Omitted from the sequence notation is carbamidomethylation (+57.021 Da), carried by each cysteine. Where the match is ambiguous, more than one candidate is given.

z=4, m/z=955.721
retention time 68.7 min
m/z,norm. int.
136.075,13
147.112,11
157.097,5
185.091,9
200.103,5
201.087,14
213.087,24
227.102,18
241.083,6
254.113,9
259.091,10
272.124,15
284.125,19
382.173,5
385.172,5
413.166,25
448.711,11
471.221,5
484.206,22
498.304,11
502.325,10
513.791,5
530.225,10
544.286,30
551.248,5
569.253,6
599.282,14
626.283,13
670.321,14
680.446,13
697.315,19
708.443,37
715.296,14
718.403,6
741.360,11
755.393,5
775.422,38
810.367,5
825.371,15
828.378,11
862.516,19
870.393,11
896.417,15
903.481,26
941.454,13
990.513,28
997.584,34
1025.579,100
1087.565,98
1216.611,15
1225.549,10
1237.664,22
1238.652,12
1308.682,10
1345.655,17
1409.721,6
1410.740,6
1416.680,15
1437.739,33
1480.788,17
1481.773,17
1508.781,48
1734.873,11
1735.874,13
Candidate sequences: {"IVERPLPGYPDAEAPEPSSAGAQAAEEPSGAGSEELIK": "99%"}
Molecular formula: C165H259N43O61 | Calculated mass: 3818.8487 Da | Share of listed intensity explained: 77% | Taxon: Homo sapiens | Residues whose order the peaks leave open: I1-R4, P5-L6, P7-G8, P10-D11, A12-E13, P15-E16, P17-A24, G30-A31, S33-E34, E35-I37
Fragment matches: 136.075 imm. Y, 147.112 y1, 157.097 internal PS-CO, 185.091 internal PS, 200.103 internal AQ, 201.087 internal AE, 213.087 internal PD, 227.102 internal PE, 241.083 internal EE-H2O, 254.113 internal AEA-H2O, 259.091 internal EE, 272.124 internal AEA, 284.125 internal PDA, 413.166 internal PDAE, 471.221 internal PSSAGA, 484.206 internal PDAEA, 498.304 b4, 502.325 y4, 530.225 internal PGYPD, 544.286 y11²⁺, 680.446 a6, 708.443 b6, 718.403 y6, 775.422 y7, 862.516 b8, 903.481 y9, 990.513 y10, 997.584 a9, 1025.579 b9, 1087.565 y11, 1216.611 y12, 1237.664 b11, 1345.655 y13, 1416.680 y14, 1437.739 b13, 1480.788 a14, 1508.781 b14, 1734.873 b16, 1735.874 b16 13C

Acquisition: The sample under study is from Homo sapiens. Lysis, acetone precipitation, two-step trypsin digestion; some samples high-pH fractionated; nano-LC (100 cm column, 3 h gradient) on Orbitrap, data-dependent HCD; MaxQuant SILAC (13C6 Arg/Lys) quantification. Sample conditions: strain: HCA2-hTert; material: primary fibroblasts; genotype: ATG5 knockout; treatment: heavy SILAC labeling (13C6 Arg, 13C6 Lys); time: 2 days of labeling; medium: SILAC MEM with 15% dialyzed FBS; setting: confluent quiescent culture. Fragmentation: HCD.